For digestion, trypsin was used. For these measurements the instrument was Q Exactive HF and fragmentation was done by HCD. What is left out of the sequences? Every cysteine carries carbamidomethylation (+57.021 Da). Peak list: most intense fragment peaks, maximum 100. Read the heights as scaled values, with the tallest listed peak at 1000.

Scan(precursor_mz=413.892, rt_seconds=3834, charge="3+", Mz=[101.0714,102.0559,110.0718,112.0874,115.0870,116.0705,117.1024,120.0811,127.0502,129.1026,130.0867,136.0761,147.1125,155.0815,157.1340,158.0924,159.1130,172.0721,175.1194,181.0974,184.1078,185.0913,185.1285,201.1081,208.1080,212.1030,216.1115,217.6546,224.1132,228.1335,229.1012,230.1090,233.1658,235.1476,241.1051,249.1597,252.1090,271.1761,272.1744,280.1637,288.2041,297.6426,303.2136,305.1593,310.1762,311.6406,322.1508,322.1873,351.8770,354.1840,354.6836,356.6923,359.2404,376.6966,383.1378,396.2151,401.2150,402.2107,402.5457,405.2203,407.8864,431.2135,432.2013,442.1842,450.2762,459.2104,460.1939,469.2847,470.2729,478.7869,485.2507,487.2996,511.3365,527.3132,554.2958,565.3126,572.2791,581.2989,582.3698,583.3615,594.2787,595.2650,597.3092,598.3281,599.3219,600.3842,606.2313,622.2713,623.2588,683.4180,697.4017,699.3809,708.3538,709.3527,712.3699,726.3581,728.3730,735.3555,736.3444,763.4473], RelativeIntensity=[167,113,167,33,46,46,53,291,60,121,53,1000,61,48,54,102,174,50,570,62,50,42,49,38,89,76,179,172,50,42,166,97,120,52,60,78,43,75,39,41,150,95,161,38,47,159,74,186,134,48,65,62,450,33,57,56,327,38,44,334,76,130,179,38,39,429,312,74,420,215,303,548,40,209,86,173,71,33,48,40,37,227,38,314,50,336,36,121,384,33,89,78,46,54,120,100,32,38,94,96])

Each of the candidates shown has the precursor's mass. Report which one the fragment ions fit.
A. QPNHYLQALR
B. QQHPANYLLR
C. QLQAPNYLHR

Choice A, QPNHYLQALR.

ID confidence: 0.99
Ions assigned: 101.0714 -> a1; 110.0718 -> Imm-H; 112.0874 -> Imm-R-NH3; 136.0761 -> Imm-Y; 157.1340 -> internal-AL-CO; 158.0924 -> y1-NH3; 175.1194 -> y1; 184.1078 -> internal-PN-CO; 185.1285 -> internal-AL; 208.1080 -> b2-H2O; 212.1030 -> internal-PN; 224.1132 -> internal-NH-CO; 230.1090 -> b4-H2O++; 252.1090 -> internal-NH; 271.1761 -> y2-NH3; 288.2041 -> y2; 311.6406 -> b5-H2O++; 322.1508 -> b3-H2O; 359.2404 -> y3; 407.8864 -> prec-H2O+++; 459.2104 -> b4-H2O; 460.1939 -> b4-NH3; 470.2729 -> y4-NH3; 487.2996 -> y4; 583.3615 -> y5-NH3; 600.3842 -> y5; 622.2713 -> b5-H2O; 623.2588 -> b5-NH3; 735.3555 -> b6-H2O; 736.3444 -> b6-NH3; 763.4473 -> y6